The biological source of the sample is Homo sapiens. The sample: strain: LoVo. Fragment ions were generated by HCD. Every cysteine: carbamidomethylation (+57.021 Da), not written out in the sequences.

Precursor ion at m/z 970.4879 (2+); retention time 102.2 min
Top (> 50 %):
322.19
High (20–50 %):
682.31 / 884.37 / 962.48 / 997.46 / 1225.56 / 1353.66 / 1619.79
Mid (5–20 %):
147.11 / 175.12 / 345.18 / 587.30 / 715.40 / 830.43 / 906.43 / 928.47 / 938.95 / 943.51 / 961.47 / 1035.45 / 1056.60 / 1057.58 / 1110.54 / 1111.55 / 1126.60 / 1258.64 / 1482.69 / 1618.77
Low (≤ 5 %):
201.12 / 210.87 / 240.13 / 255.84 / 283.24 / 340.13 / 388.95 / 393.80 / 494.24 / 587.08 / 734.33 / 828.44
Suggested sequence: KTDLEKDIISDTSGDFR - 0.99
Mods: none
Formula: C82H134N22O32
Calculated monoisotopic mass: 1938.9535 Da
Precursor error: +4.0 ppm
Matched intensity: 78%
Annotation:
175.12: y1
201.12: internal-IS
322.19: y2
345.18: b3
494.24: y4
587.30: b5
682.31: y6
715.40: b6
830.43: b7
884.37: y8
906.43: y16²⁺
943.51: b8
961.47: p-H2O²⁺
997.46: y9
1056.60: b9
1110.54: y10
1111.55: y10+i
1126.60: b10-NH3
1225.56: y11
1258.64: b11
1353.66: y12
1482.69: y13
1618.77: b15